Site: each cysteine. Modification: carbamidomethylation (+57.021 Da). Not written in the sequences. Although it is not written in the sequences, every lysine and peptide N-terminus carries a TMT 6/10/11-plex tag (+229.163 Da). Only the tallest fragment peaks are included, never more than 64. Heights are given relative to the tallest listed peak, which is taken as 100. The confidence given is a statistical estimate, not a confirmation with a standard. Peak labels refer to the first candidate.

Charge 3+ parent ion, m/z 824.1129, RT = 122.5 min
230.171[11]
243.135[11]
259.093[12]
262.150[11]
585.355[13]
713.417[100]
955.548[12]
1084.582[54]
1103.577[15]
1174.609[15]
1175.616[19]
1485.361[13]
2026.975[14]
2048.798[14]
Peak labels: [(262.150, "y2"), (1103.577, "y10"), (1174.609, "y11"), (585.355, "b4"), (713.417, "b5"), (955.548, "b7"), (1084.582, "b8"), (243.135, "internal IE"), (259.093, "internal EE"), (230.171, "tag ion"), (1175.616, "y11 iso1")]
First choice: INAGQIEEVIAQAEAELSLSR - 90%
Mods: only the fixed ones
Elemental formula: C103[13C]4H181N28[15N]O37
Precursor mass error: -4.4 ppm
Protein: NADH dehydrogenase [ubiquinone] 1 alpha subcomplex subunit 5 (ndufa5, Q5BJA2)
Observed mass: 2469.317 Da

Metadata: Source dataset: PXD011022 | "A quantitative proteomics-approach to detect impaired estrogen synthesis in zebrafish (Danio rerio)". Source species: Danio rerio. Recorded for this sample: material: testis; time: 21 days exposure. The protein sample was treated with trypsin for digestion. These spectra were measured on Q Exactive.